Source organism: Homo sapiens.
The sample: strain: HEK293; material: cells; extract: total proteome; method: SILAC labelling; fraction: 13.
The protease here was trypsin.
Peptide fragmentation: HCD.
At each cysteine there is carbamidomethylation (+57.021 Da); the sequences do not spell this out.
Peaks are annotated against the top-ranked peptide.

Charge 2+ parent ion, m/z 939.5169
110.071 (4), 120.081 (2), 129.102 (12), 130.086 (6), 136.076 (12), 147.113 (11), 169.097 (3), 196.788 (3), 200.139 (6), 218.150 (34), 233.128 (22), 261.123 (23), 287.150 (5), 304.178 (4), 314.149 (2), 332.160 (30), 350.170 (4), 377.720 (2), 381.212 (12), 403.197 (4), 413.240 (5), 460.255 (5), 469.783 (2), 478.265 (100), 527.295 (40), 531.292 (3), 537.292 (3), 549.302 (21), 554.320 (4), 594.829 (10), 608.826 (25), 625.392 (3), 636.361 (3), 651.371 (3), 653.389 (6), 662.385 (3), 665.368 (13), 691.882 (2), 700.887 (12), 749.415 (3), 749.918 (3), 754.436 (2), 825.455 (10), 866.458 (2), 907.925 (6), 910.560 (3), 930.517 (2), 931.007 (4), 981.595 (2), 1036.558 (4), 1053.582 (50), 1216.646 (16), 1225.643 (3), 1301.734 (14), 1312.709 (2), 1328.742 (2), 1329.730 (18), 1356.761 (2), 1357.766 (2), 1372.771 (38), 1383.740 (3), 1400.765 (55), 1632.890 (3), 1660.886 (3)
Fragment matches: y_4 at 478.265 | b_12 at 1400.765 | b_9 at 1053.582 | b_9^2+ at 527.295 | a_12 at 1372.771 | y_2 at 218.150 | APY internal at 332.160 | b_10^2+ at 608.826 | PY internal at 261.123 | PY-CO internal at 233.128 | y_5 at 549.302 | b_11 at 1329.730 | b_10 at 1216.646 | a_11 at 1301.734 | b_11^2+ at 665.368 | immonium Y at 136.076 | b_12^2+ at 700.887 | y_1-H2O at 129.102 | y_3 at 381.212 | y_1 at 147.113 | y_7 at 825.455 | y_2-H2O at 200.139 | b_5 at 653.389 | y_1-NH3 at 130.086 | y_4-H2O at 460.255 | b_2-NH3 at 287.150 | APYA internal at 403.197 | b_4 at 554.320 | immonium H at 110.071 | b_9-NH3 at 1036.558 | b_2 at 304.178 | p-NH3^2+ at 931.007 | AP internal at 169.097 | b_5-NH3 at 636.361 | y_11 at 1225.643 | a_14 at 1632.890 | y_6 at 662.385 | b_4-NH3 at 537.292 | b_12-NH3 at 1383.740 | a_5 at 625.392 | b_14 at 1660.886 | b_13^2+ isotope at 749.918 | b_13^2+ at 749.415 | immonium F at 120.081 | b_11-NH3 at 1312.709 | b_8^2+ at 469.783 | b_12-H2O^2+ at 691.882 | b_15^2+ at 866.458 | b_6 at 754.436 | p-H2O^2+ at 930.517
Best candidate: FRLHVTALDYLAPYAK
Chance of being right: 0.99
PTMs: none
Formula: C90H136N22O22
Calculated mass: 1877.0200 Da
Precursor mass error: -0.4 ppm
From protein: 60S ribosome subunit biogenesis protein NIP7 homolog (NIP7, Q9Y221)
Position in protein: 79-94
Species: Homo sapiens
Neutral mass: 1877.019 Da
Order not fixed by the main ion series: F1-R2, L3-H4, A7-L8